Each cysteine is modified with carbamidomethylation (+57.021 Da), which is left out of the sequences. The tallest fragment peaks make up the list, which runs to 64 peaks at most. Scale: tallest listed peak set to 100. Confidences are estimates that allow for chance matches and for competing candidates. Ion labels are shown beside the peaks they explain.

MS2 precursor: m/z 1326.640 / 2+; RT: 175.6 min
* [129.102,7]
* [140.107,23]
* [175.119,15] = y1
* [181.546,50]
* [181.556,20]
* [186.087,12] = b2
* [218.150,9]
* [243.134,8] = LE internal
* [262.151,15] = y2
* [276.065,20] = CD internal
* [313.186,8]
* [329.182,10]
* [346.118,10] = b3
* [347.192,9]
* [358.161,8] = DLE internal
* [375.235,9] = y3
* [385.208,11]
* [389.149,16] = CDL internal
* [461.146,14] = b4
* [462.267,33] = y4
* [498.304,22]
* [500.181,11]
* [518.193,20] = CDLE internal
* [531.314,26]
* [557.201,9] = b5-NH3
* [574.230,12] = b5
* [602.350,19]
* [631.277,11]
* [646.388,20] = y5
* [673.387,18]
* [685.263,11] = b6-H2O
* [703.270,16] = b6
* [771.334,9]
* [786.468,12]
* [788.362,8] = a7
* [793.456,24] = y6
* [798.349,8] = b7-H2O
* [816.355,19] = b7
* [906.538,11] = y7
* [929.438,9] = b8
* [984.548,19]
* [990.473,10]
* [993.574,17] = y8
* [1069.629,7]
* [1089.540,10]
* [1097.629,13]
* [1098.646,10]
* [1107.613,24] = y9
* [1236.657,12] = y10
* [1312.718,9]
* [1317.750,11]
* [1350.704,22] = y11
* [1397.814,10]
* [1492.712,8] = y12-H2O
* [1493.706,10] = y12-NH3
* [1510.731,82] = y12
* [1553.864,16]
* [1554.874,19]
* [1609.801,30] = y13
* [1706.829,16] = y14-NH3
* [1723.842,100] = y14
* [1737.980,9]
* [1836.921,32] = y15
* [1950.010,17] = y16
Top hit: GQCDLELINVCNENSLFK(prop)SLSR
Chance of being right: 90%
Alternative assignments: none
Modified residues: propionylation on K18; Elemental formula: C111H182N32O39S2; Monoisotopic mass: 2651.2683 Da; Explained intensity: 62%; Bond coverage: 20 of 21; Protein: Clathrin heavy chain 1 (CLTC, Q00610); Protein positions: 924-945; Taxon: Homo sapiens; Precursor neutral mass: 2651.265 Da

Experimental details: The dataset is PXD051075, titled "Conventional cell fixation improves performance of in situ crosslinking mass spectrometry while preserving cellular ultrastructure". The study's record names Escherichia coli and Homo sapiens. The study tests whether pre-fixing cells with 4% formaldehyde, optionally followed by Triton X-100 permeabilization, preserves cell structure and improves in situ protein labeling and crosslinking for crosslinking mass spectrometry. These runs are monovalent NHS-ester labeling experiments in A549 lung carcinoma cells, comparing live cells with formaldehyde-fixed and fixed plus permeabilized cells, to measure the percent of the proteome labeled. Digested with trypsin. Spectra were acquired by HCD fragmentation; the instrument was Orbitrap Eclipse.